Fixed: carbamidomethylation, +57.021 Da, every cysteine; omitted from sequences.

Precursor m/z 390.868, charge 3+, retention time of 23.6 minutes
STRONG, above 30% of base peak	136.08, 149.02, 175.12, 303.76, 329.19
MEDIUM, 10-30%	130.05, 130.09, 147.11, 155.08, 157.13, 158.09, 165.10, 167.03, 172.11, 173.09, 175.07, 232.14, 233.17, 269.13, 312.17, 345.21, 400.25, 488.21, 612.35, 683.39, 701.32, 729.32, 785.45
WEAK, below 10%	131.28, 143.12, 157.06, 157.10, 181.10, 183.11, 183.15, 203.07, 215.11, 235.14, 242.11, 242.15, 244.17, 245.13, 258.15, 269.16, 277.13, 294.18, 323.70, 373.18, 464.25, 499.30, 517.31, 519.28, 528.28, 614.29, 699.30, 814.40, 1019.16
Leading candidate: DSERPSGIPGR
Confidence: 99%
Competing matches: none
Mods: none | Elemental formula: C47H79N17O18 | Explained intensity: 50% | Cleavages seen: 8 of 10 | Precursor neutral mass: 1169.582 Da
Labelled peaks:
  155.08 int PG
  158.09 y1-NH3
  165.10 y3++
  175.07 a2
  175.12 y1
  203.07 b2
  215.11 y2-NH3
  232.14 y2
  242.11 int PSG
  258.15 int SGI
  312.17 y3-NH3
  329.19 y3
  373.18 int SER
  488.21 b4
  499.30 y5
  519.28 y10-H2O++
  528.28 y10++
  683.39 y7
  701.32 a7
  729.32 b7

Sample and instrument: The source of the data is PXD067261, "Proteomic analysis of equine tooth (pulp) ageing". Sample source (organism): Equus caballus. The peptides come from proteins digested with trypsin. Measured on Q Exactive HF.